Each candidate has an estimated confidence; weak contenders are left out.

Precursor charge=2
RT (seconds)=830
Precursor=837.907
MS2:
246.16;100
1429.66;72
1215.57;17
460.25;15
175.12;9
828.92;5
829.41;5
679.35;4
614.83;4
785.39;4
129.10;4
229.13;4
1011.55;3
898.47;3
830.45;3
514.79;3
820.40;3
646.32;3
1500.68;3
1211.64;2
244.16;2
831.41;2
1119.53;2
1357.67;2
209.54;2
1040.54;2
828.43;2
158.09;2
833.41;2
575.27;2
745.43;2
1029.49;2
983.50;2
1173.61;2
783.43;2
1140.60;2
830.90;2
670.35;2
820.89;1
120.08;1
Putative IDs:
- GMEEAEIIRADVDAR (confidence 99%)
PTMs: none | Matched intensity: 86% | Cleavages seen: 8 of 14 | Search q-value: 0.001 | Measured neutral mass: 1673.799 Da | Order taken from the database: G1-E3, A5-E6, I7-R9, V12-D13
Ions assigned: 175.12 y(1) +R, 246.16 y(2) +A, 460.25 y(4) +VD, 575.27 y(5) +D, 646.32 y(6) +A, 514.79 y(9)++ +IIR, 614.83 y(11)++ +AE, 679.35 y(12)++ +E, 1029.49 b(9), 1215.57 b(11) +AD, 1429.66 b(13) +VD, 1500.68 b(14) +A, 158.09 y(1)-NH3, 229.13 y(2)-NH3, 785.39 y(7)-NH3, 898.47 y(8)-NH3, 1011.55 y(9)-NH3, 1140.60 y(10)-NH3, 1211.64 y(11)-NH3, 670.35 y(12)-H2O++, 829.41 p-NH3++

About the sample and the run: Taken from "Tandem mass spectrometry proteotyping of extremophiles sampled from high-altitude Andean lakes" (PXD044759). Conditions of this sample: organism: unclassified Chromatiaceae bacterium; strain: isolate SS13; material: cells. Peptides were produced with trypsin as the protease. Measured on Q Exactive HF.